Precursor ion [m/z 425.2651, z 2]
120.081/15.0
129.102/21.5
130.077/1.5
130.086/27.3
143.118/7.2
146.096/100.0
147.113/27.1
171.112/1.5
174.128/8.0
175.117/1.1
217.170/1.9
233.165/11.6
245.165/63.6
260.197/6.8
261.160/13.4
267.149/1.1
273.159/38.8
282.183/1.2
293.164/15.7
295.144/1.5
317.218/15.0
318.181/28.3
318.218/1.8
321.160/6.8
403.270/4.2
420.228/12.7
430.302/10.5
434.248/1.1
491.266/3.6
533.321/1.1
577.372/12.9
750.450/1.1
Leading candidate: (+26.02)-VFFLGIK, probability 80%; anything else, probability 20%
Annotation:
120.08 immonium F
129.10 y1-H2O+
130.09 y1-NH3+
143.12 int(LG-CO)
147.11 y1+
171.11 int(LG)
233.17 int(FL-CO)
245.17 a2+
260.20 y2+
261.16 int(FL)
267.15 int(FF-CO)
273.16 b2+
295.14 int(FF)
317.22 y3+
318.18 int(FLG)
420.23 b3+
430.30 y4+
577.37 y5+

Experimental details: The sample originates from Treponema denticola ATCC 35405. Sample details: strain: ATCC 35405. The protein sample was treated with trypsin for digestion. MS instrument: Q Exactive.